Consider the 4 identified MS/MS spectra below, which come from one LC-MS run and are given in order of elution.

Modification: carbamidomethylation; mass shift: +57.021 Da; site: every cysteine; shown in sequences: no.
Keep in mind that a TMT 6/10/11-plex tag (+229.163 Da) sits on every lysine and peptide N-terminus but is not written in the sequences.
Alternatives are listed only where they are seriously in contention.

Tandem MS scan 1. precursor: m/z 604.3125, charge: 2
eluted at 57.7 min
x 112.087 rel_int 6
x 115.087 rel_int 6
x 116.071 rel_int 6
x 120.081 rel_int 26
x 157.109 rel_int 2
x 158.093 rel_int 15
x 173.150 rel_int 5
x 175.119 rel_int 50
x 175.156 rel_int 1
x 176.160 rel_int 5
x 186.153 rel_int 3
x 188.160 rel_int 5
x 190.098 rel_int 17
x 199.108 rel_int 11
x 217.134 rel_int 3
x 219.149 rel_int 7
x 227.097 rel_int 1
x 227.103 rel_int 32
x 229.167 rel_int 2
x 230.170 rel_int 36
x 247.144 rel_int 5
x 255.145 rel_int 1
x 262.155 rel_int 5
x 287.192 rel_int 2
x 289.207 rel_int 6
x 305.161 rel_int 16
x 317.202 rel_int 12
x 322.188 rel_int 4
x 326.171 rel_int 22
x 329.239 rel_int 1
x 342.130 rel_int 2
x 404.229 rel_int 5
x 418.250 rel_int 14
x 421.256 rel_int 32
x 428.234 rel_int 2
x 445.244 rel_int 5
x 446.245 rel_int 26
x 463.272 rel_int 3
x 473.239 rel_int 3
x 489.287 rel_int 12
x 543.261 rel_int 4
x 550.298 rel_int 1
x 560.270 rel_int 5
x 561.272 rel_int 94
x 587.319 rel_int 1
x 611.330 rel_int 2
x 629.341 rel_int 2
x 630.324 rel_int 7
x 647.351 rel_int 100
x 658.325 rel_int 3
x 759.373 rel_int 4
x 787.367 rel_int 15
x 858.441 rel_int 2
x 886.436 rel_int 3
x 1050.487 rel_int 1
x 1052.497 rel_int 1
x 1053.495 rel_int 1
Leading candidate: SEDPEVFR, firm, 99%
Peaks accounted for:
x 112.087 rel_int 6 ann R-NH3 immonium
x 115.087 rel_int 6 ann unknown
x 116.071 rel_int 6 ann unknown
x 120.081 rel_int 26 ann F immonium
x 157.109 rel_int 2 ann y1-H2O
x 158.093 rel_int 15 ann y1-NH3
x 173.150 rel_int 5 ann unknown
x 175.119 rel_int 50 ann y1
x 175.156 rel_int 1 ann unknown
x 176.160 rel_int 5 ann unknown
x 186.153 rel_int 3 ann unknown
x 188.160 rel_int 5 ann unknown
x 190.098 rel_int 17 ann unknown
x 199.108 rel_int 11 ann internal-PE-CO
x 217.134 rel_int 3 ann unknown
x 219.149 rel_int 7 ann internal-VF-CO
x 227.097 rel_int 1 ann unknown
x 227.103 rel_int 32 ann internal-PE
x 229.167 rel_int 2 ann unknown
x 230.170 rel_int 36 ann intact tag
x 247.144 rel_int 5 ann internal-VF
x 255.145 rel_int 1 ann unknown
x 262.155 rel_int 5 ann unknown
x 287.192 rel_int 2 ann unknown
x 289.207 rel_int 6 ann a1
x 305.161 rel_int 16 ann y2-NH3
x 317.202 rel_int 12 ann b1
x 322.188 rel_int 4 ann y2
x 326.171 rel_int 22 ann internal-PEV
x 329.239 rel_int 1 ann unknown
x 342.130 rel_int 2 ann internal-EDP
x 404.229 rel_int 5 ann y3-NH3
x 418.250 rel_int 14 ann a2
x 421.256 rel_int 32 ann y3
x 428.234 rel_int 2 ann b2-H2O
x 445.244 rel_int 5 ann unknown
x 446.245 rel_int 26 ann b2
x 463.272 rel_int 3 ann unknown
x 473.239 rel_int 3 ann internal-PEVF
x 489.287 rel_int 12 ann unknown
x 543.261 rel_int 4 ann b3-H2O
x 550.298 rel_int 1 ann y4
x 560.270 rel_int 5 ann unknown
x 561.272 rel_int 94 ann b3
x 587.319 rel_int 1 ann unknown
x 611.330 rel_int 2 ann unknown
x 629.341 rel_int 2 ann y5-H2O
x 630.324 rel_int 7 ann y5-NH3
x 647.351 rel_int 100 ann y5
x 658.325 rel_int 3 ann b4
x 759.373 rel_int 4 ann a5
x 787.367 rel_int 15 ann b5
x 858.441 rel_int 2 ann a6
x 886.436 rel_int 3 ann b6
x 1050.487 rel_int 1 ann unknown
x 1052.497 rel_int 1 ann unknown
x 1053.495 rel_int 1 ann unknown

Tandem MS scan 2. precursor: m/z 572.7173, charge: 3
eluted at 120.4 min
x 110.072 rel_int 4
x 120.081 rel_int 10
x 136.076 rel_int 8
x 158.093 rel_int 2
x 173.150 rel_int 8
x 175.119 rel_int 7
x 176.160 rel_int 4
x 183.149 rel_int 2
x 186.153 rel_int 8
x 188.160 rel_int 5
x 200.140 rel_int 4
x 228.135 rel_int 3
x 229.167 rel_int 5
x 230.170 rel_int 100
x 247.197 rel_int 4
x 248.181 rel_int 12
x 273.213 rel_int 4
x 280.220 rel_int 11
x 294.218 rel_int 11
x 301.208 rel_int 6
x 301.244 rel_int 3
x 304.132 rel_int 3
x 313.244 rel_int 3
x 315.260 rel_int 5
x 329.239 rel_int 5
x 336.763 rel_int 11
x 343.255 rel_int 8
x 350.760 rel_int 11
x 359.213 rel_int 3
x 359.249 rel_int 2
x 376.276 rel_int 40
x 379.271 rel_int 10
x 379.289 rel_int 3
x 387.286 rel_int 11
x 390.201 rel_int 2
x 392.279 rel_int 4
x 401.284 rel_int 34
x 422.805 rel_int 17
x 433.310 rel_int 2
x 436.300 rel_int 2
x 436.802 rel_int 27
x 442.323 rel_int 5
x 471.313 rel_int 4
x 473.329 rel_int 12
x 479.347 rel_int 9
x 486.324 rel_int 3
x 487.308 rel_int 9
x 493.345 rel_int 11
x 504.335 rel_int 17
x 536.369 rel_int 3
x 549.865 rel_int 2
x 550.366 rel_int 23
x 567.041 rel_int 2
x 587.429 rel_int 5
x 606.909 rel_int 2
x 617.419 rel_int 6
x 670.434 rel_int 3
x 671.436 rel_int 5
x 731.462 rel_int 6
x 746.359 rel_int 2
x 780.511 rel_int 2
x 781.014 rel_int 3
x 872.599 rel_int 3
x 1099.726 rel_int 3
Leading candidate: KLTALNIQK, firm, 99%
Peaks accounted for:
x 110.072 rel_int 4 ann unknown
x 120.081 rel_int 10 ann unknown
x 136.076 rel_int 8 ann unknown
x 158.093 rel_int 2 ann unknown
x 173.150 rel_int 8 ann unknown
x 175.119 rel_int 7 ann unknown
x 176.160 rel_int 4 ann unknown
x 183.149 rel_int 2 ann unknown
x 186.153 rel_int 8 ann unknown
x 188.160 rel_int 5 ann unknown
x 200.140 rel_int 4 ann unknown
x 228.135 rel_int 3 ann unknown
x 229.167 rel_int 5 ann unknown
x 230.170 rel_int 100 ann intact tag
x 247.197 rel_int 4 ann unknown
x 248.181 rel_int 12 ann unknown
x 273.213 rel_int 4 ann unknown
x 280.220 rel_int 11 ann unknown
x 294.218 rel_int 11 ann b1++
x 301.208 rel_int 6 ann unknown
x 301.244 rel_int 3 ann unknown
x 304.132 rel_int 3 ann unknown
x 313.244 rel_int 3 ann unknown
x 315.260 rel_int 5 ann unknown
x 329.239 rel_int 5 ann unknown
x 336.763 rel_int 11 ann unknown
x 343.255 rel_int 8 ann unknown
x 350.760 rel_int 11 ann b2++
x 359.213 rel_int 3 ann unknown
x 359.249 rel_int 2 ann y1-NH3
x 376.276 rel_int 40 ann y1
x 379.271 rel_int 10 ann unknown
x 379.289 rel_int 3 ann unknown
x 387.286 rel_int 11 ann unknown
x 390.201 rel_int 2 ann unknown
x 392.279 rel_int 4 ann b3-H2O++
x 401.284 rel_int 34 ann b3++
x 422.805 rel_int 17 ann unknown
x 433.310 rel_int 2 ann unknown
x 436.300 rel_int 2 ann unknown
x 436.802 rel_int 27 ann b4++
x 442.323 rel_int 5 ann unknown
x 471.313 rel_int 4 ann unknown
x 473.329 rel_int 12 ann unknown
x 479.347 rel_int 9 ann unknown
x 486.324 rel_int 3 ann y2-H2O
x 487.308 rel_int 9 ann y2-NH3
x 493.345 rel_int 11 ann b5++
x 504.335 rel_int 17 ann y2
x 536.369 rel_int 3 ann unknown
x 549.865 rel_int 2 ann unknown
x 550.366 rel_int 23 ann b6++
x 567.041 rel_int 2 ann parent-NH3+++
x 587.429 rel_int 5 ann b1
x 606.909 rel_int 2 ann b7++
x 617.419 rel_int 6 ann y3
x 670.434 rel_int 3 ann unknown
x 671.436 rel_int 5 ann unknown
x 731.462 rel_int 6 ann y4
x 746.359 rel_int 2 ann unknown
x 780.511 rel_int 2 ann unknown
x 781.014 rel_int 3 ann unknown
x 872.599 rel_int 3 ann b4
x 1099.726 rel_int 3 ann b6

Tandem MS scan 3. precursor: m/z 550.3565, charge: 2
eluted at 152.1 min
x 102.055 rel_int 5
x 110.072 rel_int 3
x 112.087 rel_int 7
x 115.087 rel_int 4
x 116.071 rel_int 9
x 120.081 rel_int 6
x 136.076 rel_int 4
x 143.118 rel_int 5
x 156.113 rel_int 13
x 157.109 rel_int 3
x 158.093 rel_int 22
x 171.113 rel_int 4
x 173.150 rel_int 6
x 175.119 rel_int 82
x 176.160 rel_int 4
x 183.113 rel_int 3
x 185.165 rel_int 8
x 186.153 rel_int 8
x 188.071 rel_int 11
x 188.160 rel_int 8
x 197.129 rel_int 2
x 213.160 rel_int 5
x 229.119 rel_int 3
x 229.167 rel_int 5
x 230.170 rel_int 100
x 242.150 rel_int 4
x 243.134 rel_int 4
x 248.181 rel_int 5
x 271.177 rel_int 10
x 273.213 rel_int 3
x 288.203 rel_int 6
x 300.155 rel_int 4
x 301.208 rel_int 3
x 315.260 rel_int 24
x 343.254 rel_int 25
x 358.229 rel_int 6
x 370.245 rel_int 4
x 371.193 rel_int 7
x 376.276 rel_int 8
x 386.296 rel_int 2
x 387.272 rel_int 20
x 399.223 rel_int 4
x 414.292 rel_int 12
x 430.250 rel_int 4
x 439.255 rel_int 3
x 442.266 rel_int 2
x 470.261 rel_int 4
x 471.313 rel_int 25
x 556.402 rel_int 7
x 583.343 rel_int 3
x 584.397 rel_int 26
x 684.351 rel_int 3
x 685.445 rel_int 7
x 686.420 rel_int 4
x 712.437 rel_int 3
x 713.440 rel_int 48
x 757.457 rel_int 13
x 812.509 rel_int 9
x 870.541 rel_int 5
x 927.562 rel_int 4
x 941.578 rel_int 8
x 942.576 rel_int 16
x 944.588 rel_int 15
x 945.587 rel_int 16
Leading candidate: IAGLEVLR, firm, 99%
Peaks accounted for:
x 102.055 rel_int 5 ann E immonium
x 110.072 rel_int 3 ann unknown
x 112.087 rel_int 7 ann R-NH3 immonium
x 115.087 rel_int 4 ann unknown
x 116.071 rel_int 9 ann unknown
x 120.081 rel_int 6 ann unknown
x 136.076 rel_int 4 ann unknown
x 143.118 rel_int 5 ann internal-GL-CO
x 156.113 rel_int 13 ann unknown
x 157.109 rel_int 3 ann y1-H2O
x 158.093 rel_int 22 ann y1-NH3
x 171.113 rel_int 4 ann internal-GL
x 173.150 rel_int 6 ann unknown
x 175.119 rel_int 82 ann y1
x 176.160 rel_int 4 ann unknown
x 183.113 rel_int 3 ann unknown
x 185.165 rel_int 8 ann internal-VL-CO
x 186.153 rel_int 8 ann unknown
x 188.071 rel_int 11 ann unknown
x 188.160 rel_int 8 ann unknown
x 197.129 rel_int 2 ann unknown
x 213.160 rel_int 5 ann internal-VL
x 229.119 rel_int 3 ann internal-EV
x 229.167 rel_int 5 ann unknown
x 230.170 rel_int 100 ann intact tag
x 242.150 rel_int 4 ann internal-AGL
x 243.134 rel_int 4 ann internal-LE
x 248.181 rel_int 5 ann unknown
x 271.177 rel_int 10 ann y2-NH3
x 273.213 rel_int 3 ann unknown
x 288.203 rel_int 6 ann y2
x 300.155 rel_int 4 ann internal-GLE
x 301.208 rel_int 3 ann unknown
x 315.260 rel_int 24 ann a1
x 343.254 rel_int 25 ann b1
x 358.229 rel_int 6 ann unknown
x 370.245 rel_int 4 ann y3-NH3
x 371.193 rel_int 7 ann internal-AGLE
x 376.276 rel_int 8 ann unknown
x 386.296 rel_int 2 ann a2
x 387.272 rel_int 20 ann y3
x 399.223 rel_int 4 ann internal-GLEV
x 414.292 rel_int 12 ann b2
x 430.250 rel_int 4 ann unknown
x 439.255 rel_int 3 ann unknown
x 442.266 rel_int 2 ann unknown
x 470.261 rel_int 4 ann unknown
x 471.313 rel_int 25 ann b3
x 556.402 rel_int 7 ann a4
x 583.343 rel_int 3 ann unknown
x 584.397 rel_int 26 ann b4
x 684.351 rel_int 3 ann unknown
x 685.445 rel_int 7 ann a5
x 686.420 rel_int 4 ann y6
x 712.437 rel_int 3 ann unknown
x 713.440 rel_int 48 ann b5
x 757.457 rel_int 13 ann y7
x 812.509 rel_int 9 ann b6
x 870.541 rel_int 5 ann unknown
x 927.562 rel_int 4 ann unknown
x 941.578 rel_int 8 ann unknown
x 942.576 rel_int 16 ann unknown
x 944.588 rel_int 15 ann unknown
x 945.587 rel_int 16 ann unknown

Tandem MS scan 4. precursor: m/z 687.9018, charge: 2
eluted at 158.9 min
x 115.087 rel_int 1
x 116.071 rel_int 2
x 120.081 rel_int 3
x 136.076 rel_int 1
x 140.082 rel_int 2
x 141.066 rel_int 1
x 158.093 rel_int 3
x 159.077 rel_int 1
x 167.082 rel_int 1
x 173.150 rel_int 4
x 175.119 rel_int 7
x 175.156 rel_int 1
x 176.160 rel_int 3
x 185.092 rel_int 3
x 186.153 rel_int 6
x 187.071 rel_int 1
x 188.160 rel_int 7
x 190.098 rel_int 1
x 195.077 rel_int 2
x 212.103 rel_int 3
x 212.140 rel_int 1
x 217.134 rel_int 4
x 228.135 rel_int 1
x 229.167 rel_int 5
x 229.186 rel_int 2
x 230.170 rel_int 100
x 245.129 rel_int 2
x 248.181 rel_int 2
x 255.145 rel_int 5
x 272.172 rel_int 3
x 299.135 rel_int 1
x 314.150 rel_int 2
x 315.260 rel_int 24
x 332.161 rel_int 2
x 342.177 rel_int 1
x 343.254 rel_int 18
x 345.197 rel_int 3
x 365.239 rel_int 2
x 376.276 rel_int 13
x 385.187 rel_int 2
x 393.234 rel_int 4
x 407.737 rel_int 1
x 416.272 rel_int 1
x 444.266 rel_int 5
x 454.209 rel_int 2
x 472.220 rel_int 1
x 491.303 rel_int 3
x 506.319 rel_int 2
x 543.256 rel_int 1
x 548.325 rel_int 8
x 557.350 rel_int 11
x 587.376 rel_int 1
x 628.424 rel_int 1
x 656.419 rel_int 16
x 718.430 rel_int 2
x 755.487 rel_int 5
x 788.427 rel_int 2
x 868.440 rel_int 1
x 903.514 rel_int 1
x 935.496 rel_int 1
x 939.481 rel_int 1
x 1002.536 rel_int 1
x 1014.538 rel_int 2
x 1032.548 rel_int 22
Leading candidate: IPFSASALSPR, firm, 99%
Peaks accounted for:
x 115.087 rel_int 1 ann unknown
x 116.071 rel_int 2 ann unknown
x 120.081 rel_int 3 ann F immonium
x 136.076 rel_int 1 ann unknown
x 140.082 rel_int 2 ann unknown
x 141.066 rel_int 1 ann unknown
x 158.093 rel_int 3 ann y1-NH3
x 159.077 rel_int 1 ann unknown
x 167.082 rel_int 1 ann unknown
x 173.150 rel_int 4 ann unknown
x 175.119 rel_int 7 ann y1
x 175.156 rel_int 1 ann unknown
x 176.160 rel_int 3 ann unknown
x 185.092 rel_int 3 ann unknown
x 186.153 rel_int 6 ann unknown
x 187.071 rel_int 1 ann unknown
x 188.160 rel_int 7 ann unknown
x 190.098 rel_int 1 ann unknown
x 195.077 rel_int 2 ann unknown
x 212.103 rel_int 3 ann unknown
x 212.140 rel_int 1 ann unknown
x 217.134 rel_int 4 ann unknown
x 228.135 rel_int 1 ann unknown
x 229.167 rel_int 5 ann unknown
x 229.186 rel_int 2 ann unknown
x 230.170 rel_int 100 ann intact tag
x 245.129 rel_int 2 ann unknown
x 248.181 rel_int 2 ann unknown
x 255.145 rel_int 5 ann y2-NH3
x 272.172 rel_int 3 ann y2
x 299.135 rel_int 1 ann unknown
x 314.150 rel_int 2 ann internal-PFS-H2O
x 315.260 rel_int 24 ann a1
x 332.161 rel_int 2 ann internal-PFS
x 342.177 rel_int 1 ann y3-NH3
x 343.254 rel_int 18 ann b1
x 345.197 rel_int 3 ann unknown
x 365.239 rel_int 2 ann unknown
x 376.276 rel_int 13 ann unknown
x 385.187 rel_int 2 ann unknown
x 393.234 rel_int 4 ann unknown
x 407.737 rel_int 1 ann unknown
x 416.272 rel_int 1 ann unknown
x 444.266 rel_int 5 ann unknown
x 454.209 rel_int 2 ann unknown
x 472.220 rel_int 1 ann unknown
x 491.303 rel_int 3 ann unknown
x 506.319 rel_int 2 ann unknown
x 543.256 rel_int 1 ann unknown
x 548.325 rel_int 8 ann unknown
x 557.350 rel_int 11 ann unknown
x 587.376 rel_int 1 ann b3
x 628.424 rel_int 1 ann unknown
x 656.419 rel_int 16 ann unknown
x 718.430 rel_int 2 ann unknown
x 755.487 rel_int 5 ann unknown
x 788.427 rel_int 2 ann y8
x 868.440 rel_int 1 ann unknown
x 903.514 rel_int 1 ann b7
x 935.496 rel_int 1 ann y9
x 939.481 rel_int 1 ann unknown
x 1002.536 rel_int 1 ann unknown
x 1014.538 rel_int 2 ann y10-H2O
x 1032.548 rel_int 22 ann y10

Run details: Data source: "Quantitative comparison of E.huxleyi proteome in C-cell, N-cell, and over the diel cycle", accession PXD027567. Sample source (organism): Emiliania huxleyi. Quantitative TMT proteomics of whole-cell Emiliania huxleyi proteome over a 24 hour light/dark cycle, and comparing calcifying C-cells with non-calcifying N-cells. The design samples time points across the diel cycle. Cleavage enzyme: trypsin. These are HCD spectra acquired on Q Exactive HF.